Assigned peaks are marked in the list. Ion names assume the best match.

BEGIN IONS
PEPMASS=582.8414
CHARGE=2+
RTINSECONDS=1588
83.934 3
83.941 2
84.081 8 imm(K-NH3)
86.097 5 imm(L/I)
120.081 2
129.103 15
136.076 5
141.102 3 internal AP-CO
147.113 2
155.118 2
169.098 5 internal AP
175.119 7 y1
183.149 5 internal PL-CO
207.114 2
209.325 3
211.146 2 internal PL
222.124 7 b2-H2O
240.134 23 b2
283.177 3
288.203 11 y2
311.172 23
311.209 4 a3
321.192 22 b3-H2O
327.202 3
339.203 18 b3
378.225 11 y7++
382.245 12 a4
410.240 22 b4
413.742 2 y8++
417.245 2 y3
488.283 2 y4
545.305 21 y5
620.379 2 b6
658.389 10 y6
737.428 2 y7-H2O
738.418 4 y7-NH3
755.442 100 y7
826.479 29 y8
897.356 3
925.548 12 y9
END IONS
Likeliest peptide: [Gln->pyro-Glu]-QKVAPLGAELR 99%
Modifications: cyclisation to pyroglutamate on the N-terminus
Elemental formula: C52H89N15O15
Calculated monoisotopic mass: 1163.6663 Da
Cleavages seen: 9 of 10
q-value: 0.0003
Order not fixed by the main ion series: Q1-K2

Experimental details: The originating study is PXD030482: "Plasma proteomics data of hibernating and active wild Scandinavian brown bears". Sample source (organism): Ursus arctos arctos. Sample details: material: blood plasma (EDTA); extract: 50K MWCO filter permeate. Proteolysis: trypsin. The peptide ions were fragmented by HCD; the mass spectrometer was Q Exactive HF.